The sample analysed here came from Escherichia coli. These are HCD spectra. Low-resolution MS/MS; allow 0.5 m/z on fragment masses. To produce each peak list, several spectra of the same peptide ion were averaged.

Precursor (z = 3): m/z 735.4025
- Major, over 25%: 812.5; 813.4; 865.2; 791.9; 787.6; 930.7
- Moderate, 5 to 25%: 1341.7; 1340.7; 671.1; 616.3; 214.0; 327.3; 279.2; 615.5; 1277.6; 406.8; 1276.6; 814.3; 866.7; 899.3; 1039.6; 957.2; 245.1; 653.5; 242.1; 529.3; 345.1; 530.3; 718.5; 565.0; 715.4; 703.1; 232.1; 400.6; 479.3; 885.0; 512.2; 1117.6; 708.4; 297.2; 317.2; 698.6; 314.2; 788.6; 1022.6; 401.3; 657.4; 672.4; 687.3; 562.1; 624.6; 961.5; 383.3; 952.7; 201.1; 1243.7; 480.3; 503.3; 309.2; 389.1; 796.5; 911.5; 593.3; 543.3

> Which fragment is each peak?
y3 +LIR at 401.3, y3++ at 201.1, y4 +Q at 529.3, y5 +S at 616.3, y6 +V at 715.4, y7 +P at 812.5, y7++ at 406.8, y8 +V at 911.5, y9 +Q at 1039.6, y11 +GM[Oxidation] at 1243.7, y12 +P at 1340.7, y12++ at 671.1, y14++ +LK at 791.9, y15++ +F at 865.2, y16++ +M at 930.7, b3 +GSS at 232.1, b4 +L at 345.1, b9 at 961.5, y3-H2O at 383.3, y9-NH3 at 1022.6, b3-H2O at 214.0, b7-H2O at 718.5, a4 at 317.2, a7 at 708.4, y7 isotope at 813.4, y12 isotope at 1341.7

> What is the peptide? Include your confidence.
GSSLMFLKPGM[Oxidation]QVPVSQLIR
Confidence: 0.99